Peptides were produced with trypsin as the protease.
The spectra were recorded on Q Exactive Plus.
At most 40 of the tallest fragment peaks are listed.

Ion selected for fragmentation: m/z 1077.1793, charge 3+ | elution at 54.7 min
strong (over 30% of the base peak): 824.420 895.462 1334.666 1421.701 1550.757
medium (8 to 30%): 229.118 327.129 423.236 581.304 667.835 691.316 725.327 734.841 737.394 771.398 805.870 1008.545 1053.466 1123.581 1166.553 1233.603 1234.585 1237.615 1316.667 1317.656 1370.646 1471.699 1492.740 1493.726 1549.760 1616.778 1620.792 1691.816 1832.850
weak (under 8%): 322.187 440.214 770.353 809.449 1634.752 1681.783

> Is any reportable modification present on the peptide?
Yes. Modification(s): oxidation on M9 and oxidation on M12.

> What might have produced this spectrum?
1) VEVDTARPM(ox)FAM(ox)SAAAGASPNDLASGVSATFR (prob. 99%)

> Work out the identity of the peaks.
1334.666 y13
824.420 y8
895.462 y9
1421.701 y14
1550.757 y16 13C
1008.545 y10
1549.760 y16
229.118 b2
581.304 y5
737.394 y7
327.129 int. PND
771.398 b7
1492.740 y15
667.835 y13++
1620.792 y17
1123.581 y11
1316.667 y13-H2O
423.236 y3
1237.615 y12
725.327 b13-H2O++
1616.778 b16-CH4SO
322.187 y2
440.214 int. PNDL

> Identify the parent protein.
Uncharacterized protein (PHATR_46710, B5Y3J4), residues 575 to 606.

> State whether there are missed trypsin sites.
Zero missed sites.

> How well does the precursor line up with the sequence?
With a calculated m/z of 1077.1799, the error comes to -0.6 ppm.